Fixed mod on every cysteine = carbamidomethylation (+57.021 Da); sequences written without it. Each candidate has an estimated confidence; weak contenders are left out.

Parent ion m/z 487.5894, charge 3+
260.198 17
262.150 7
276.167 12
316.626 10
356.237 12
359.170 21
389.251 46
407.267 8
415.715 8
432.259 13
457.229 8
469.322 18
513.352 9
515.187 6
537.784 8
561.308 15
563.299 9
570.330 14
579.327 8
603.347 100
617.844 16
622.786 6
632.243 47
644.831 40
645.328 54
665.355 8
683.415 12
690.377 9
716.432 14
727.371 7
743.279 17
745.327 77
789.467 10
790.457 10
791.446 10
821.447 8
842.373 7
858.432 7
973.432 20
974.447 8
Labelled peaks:
276.167 → y2
389.251 → y3
603.347 → y5
716.432 → y6
665.355 → y11^2
632.243 → b5
316.626 → b5^2
745.327 → b6
973.432 → b8
457.229 → int(DDLL)
Likeliest peptide: MNRDDLLDVLTR (99%)
Modified residues: none
Molecular formula: C60H105N19O21S
Calculated monoisotopic mass: 1459.7453 Da
Protein match: Carrier domain-containing protein (MXAN_4291, Q1D4F7)
Precursor neutral mass: 1459.746 Da

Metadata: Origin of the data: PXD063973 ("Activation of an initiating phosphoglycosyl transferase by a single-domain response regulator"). In terms of species, the sample is from Myxococcus xanthus DK 1622. Sample conditions: strain: DK1622 background; material: cells. Digestion enzyme: trypsin. Tandem mass spectra were obtained on Orbitrap Exploris 480 by means of HCD fragmentation.